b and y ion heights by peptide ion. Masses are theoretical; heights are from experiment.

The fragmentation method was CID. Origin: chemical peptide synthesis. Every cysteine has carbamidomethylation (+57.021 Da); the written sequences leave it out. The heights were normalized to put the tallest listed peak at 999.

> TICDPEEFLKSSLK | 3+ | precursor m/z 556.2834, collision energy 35
[
mz = 174.12, relInt = 1, ann = y3++
mz = 215.14, relInt = 46, ann = b2
mz = 260.20, relInt = 1, ann = y2
mz = 338.22, relInt = 1, ann = y6++
mz = 347.23, relInt = 2, ann = y3
mz = 375.17, relInt = 9, ann = b3
mz = 411.76, relInt = 7, ann = y7++
mz = 434.26, relInt = 4, ann = y4
mz = 476.28, relInt = 11, ann = y8++
mz = 490.20, relInt = 17, ann = b4
mz = 540.80, relInt = 8, ann = y9++
mz = 562.36, relInt = 2, ann = y5
mz = 589.33, relInt = 69, ann = y10++
mz = 617.29, relInt = 3, ann = b10++
mz = 646.84, relInt = 41, ann = y11++
mz = 675.44, relInt = 4, ann = y6
mz = 704.33, relInt = 2, ann = b12++
mz = 716.29, relInt = 6, ann = b6
mz = 726.86, relInt = 999, ann = y12++
mz = 760.87, relInt = 2, ann = b13++
mz = 783.40, relInt = 69, ann = y13++
mz = 822.51, relInt = 1, ann = y7
mz = 845.33, relInt = 1, ann = b7
mz = 951.55, relInt = 1, ann = y8
mz = 992.40, relInt = 1, ann = b8
mz = 1080.59, relInt = 1, ann = y9
mz = 1105.49, relInt = 1, ann = b9
mz = 1177.65, relInt = 2, ann = y10
mz = 1292.67, relInt = 1, ann = y11
]

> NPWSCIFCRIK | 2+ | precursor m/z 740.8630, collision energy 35
[
mz = 212.10, relInt = 6, ann = b2
mz = 260.20, relInt = 69, ann = y2
mz = 362.20, relInt = 6, ann = y5++
mz = 398.18, relInt = 114, ann = b3
mz = 416.30, relInt = 72, ann = y3
mz = 485.21, relInt = 63, ann = b4
mz = 542.28, relInt = 53, ann = y8++
mz = 576.33, relInt = 154, ann = y4
mz = 611.27, relInt = 280, ann = b9++
mz = 635.32, relInt = 640, ann = y9++
mz = 645.24, relInt = 127, ann = b5
mz = 667.81, relInt = 143, ann = b10++
mz = 683.84, relInt = 999, ann = y10++
mz = 723.40, relInt = 868, ann = y5
mz = 758.33, relInt = 55, ann = b6
mz = 836.48, relInt = 109, ann = y6
mz = 905.40, relInt = 35, ann = b7
mz = 996.51, relInt = 229, ann = y7
mz = 1065.43, relInt = 67, ann = b8
mz = 1083.54, relInt = 546, ann = y8
mz = 1221.53, relInt = 76, ann = b9
mz = 1269.62, relInt = 97, ann = y9
mz = 1334.61, relInt = 99, ann = b10
mz = 1366.68, relInt = 2, ann = y10
]

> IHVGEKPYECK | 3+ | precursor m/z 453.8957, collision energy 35
[
mz = 147.11, relInt = 9, ann = y1
mz = 204.12, relInt = 1, ann = b4++
mz = 251.15, relInt = 228, ann = b2
mz = 268.64, relInt = 2, ann = b5++
mz = 300.13, relInt = 8, ann = y4++
mz = 307.14, relInt = 67, ann = y2
mz = 348.65, relInt = 127, ann = y5++
mz = 350.22, relInt = 89, ann = b3
mz = 381.22, relInt = 8, ann = b7++
mz = 407.24, relInt = 10, ann = b4
mz = 412.70, relInt = 22, ann = y6++
mz = 436.19, relInt = 92, ann = y3
mz = 462.75, relInt = 1, ann = b8++
mz = 477.22, relInt = 6, ann = y7++
mz = 505.73, relInt = 168, ann = y8++
mz = 527.27, relInt = 48, ann = b9++
mz = 536.28, relInt = 37, ann = b5
mz = 555.27, relInt = 999, ann = y9++
mz = 599.25, relInt = 16, ann = y4
mz = 607.29, relInt = 34, ann = b10++
mz = 623.80, relInt = 138, ann = y10++
mz = 664.38, relInt = 31, ann = b6
mz = 696.30, relInt = 75, ann = y5
mz = 761.43, relInt = 4, ann = b7
mz = 824.40, relInt = 4, ann = y6
mz = 953.44, relInt = 1, ann = y7
mz = 1010.46, relInt = 2, ann = y8
mz = 1053.54, relInt = 1, ann = b9
mz = 1109.53, relInt = 1, ann = y9
]

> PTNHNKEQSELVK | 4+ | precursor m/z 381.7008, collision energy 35
[
mz = 147.11, relInt = 322, ann = y1
mz = 180.14, relInt = 48, ann = y3++
mz = 199.11, relInt = 101, ann = b2
mz = 225.61, relInt = 280, ann = b4++
mz = 246.18, relInt = 180, ann = y2
mz = 274.47, relInt = 56, ann = b7+++
mz = 282.63, relInt = 171, ann = b5++
mz = 288.17, relInt = 196, ann = y5++
mz = 313.15, relInt = 87, ann = b3
mz = 317.15, relInt = 127, ann = b8+++
mz = 320.85, relInt = 83, ann = y8+++
mz = 346.17, relInt = 251, ann = b9+++
mz = 352.20, relInt = 231, ann = y6++
mz = 359.27, relInt = 804, ann = y3
mz = 389.18, relInt = 166, ann = b10+++
mz = 404.55, relInt = 136, ann = y10+++
mz = 426.87, relInt = 405, ann = b11+++
mz = 442.57, relInt = 405, ann = y11+++
mz = 450.21, relInt = 144, ann = b4
mz = 459.90, relInt = 270, ann = b12+++
mz = 475.23, relInt = 346, ann = b8++
mz = 476.25, relInt = 938, ann = y12+++
mz = 480.77, relInt = 250, ann = y8++
mz = 488.31, relInt = 277, ann = y4
mz = 518.74, relInt = 116, ann = b9++
mz = 537.79, relInt = 443, ann = y9++
mz = 564.25, relInt = 32, ann = b5
mz = 575.34, relInt = 246, ann = y5
mz = 583.27, relInt = 341, ann = b10++
mz = 606.32, relInt = 51, ann = y10++
mz = 639.81, relInt = 999, ann = b11++
mz = 663.34, relInt = 10, ann = y11++
mz = 692.35, relInt = 5, ann = b6
mz = 703.40, relInt = 28, ann = y6
mz = 821.39, relInt = 2, ann = b7
mz = 832.44, relInt = 35, ann = y7
mz = 949.45, relInt = 5, ann = b8
]

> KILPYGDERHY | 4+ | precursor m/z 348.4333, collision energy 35
[
mz = 159.09, relInt = 2, ann = y3+++
mz = 160.07, relInt = 1, ann = y2++
mz = 178.14, relInt = 2, ann = b3++
mz = 182.08, relInt = 41, ann = y1
mz = 202.10, relInt = 1, ann = y4+++
mz = 226.67, relInt = 11, ann = b4++
mz = 238.12, relInt = 3, ann = y3++
mz = 242.19, relInt = 50, ann = b2
mz = 259.45, relInt = 5, ann = y6+++
mz = 302.65, relInt = 366, ann = y4++
mz = 308.20, relInt = 26, ann = b5++
mz = 313.80, relInt = 2, ann = y7+++
mz = 319.14, relInt = 6, ann = y2
mz = 355.27, relInt = 179, ann = b3
mz = 358.20, relInt = 1, ann = b9+++
mz = 360.16, relInt = 14, ann = y5++
mz = 383.85, relInt = 31, ann = y9+++
mz = 388.67, relInt = 999, ann = y6++
mz = 394.22, relInt = 24, ann = b7++
mz = 403.88, relInt = 15, ann = b10+++
mz = 421.54, relInt = 4, ann = y10+++
mz = 452.32, relInt = 249, ann = b4
mz = 458.74, relInt = 2, ann = b8++
mz = 470.20, relInt = 316, ann = y7++
mz = 475.24, relInt = 11, ann = y3
mz = 518.73, relInt = 290, ann = y8++
mz = 575.27, relInt = 1, ann = y9++
mz = 604.28, relInt = 2, ann = y4
mz = 605.32, relInt = 1, ann = b10++
mz = 615.39, relInt = 3, ann = b5
mz = 672.41, relInt = 1, ann = b6
mz = 719.31, relInt = 1, ann = y5
mz = 776.33, relInt = 1, ann = y6
]